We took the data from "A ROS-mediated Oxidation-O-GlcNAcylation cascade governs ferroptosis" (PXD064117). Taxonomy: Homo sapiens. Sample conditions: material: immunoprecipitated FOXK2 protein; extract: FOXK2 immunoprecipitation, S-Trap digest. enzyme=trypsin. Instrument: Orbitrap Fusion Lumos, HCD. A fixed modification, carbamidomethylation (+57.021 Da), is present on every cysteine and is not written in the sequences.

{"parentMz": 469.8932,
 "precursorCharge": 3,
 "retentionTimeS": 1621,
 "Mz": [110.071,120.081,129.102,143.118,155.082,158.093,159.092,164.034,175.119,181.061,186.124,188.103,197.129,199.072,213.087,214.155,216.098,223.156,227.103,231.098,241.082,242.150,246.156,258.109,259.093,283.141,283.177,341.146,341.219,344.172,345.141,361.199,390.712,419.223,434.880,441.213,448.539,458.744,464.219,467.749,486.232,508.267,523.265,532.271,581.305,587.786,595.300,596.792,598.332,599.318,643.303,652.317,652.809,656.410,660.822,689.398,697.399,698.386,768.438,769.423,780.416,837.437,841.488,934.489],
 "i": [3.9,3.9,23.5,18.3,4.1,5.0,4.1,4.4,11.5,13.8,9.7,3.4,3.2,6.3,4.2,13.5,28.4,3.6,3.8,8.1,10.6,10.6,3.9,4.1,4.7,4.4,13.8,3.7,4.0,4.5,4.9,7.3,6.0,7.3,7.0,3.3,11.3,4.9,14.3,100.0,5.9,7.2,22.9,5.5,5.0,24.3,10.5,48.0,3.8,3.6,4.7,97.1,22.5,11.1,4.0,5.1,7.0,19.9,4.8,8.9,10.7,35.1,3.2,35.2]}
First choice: SQEEPGKGSFWR (firm, 99%)
Formula: C62H90N18O20 | Monoisotopic mass: 1406.6579 Da | Explained intensity: 70% | Cleavages seen: 11 of 11 | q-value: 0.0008
Explained peaks:
120.081 imm(F)
155.082 internal PG
158.093 y1-NH3
159.092 imm(W)
175.119 y1
186.124 internal GK
188.103 a2
199.072 b2-NH3
216.098 b2
227.103 internal EP
231.098 internal EE-CO
241.082 internal EE-H2O
258.109 internal QE
259.093 internal EE
283.177 internal PGK
344.172 y2-NH3
345.141 b3
361.199 y2
390.712 y6++
419.223 y7++
458.744 y8-H2O++
464.219 prec-NH3+++
467.749 y8++
508.267 y3
523.265 y9-H2O++
532.271 y9++
587.786 y10-H2O++
595.300 y4
596.792 y10++
652.317 y5
660.822 y11++
780.416 y6
837.437 y7
934.489 y8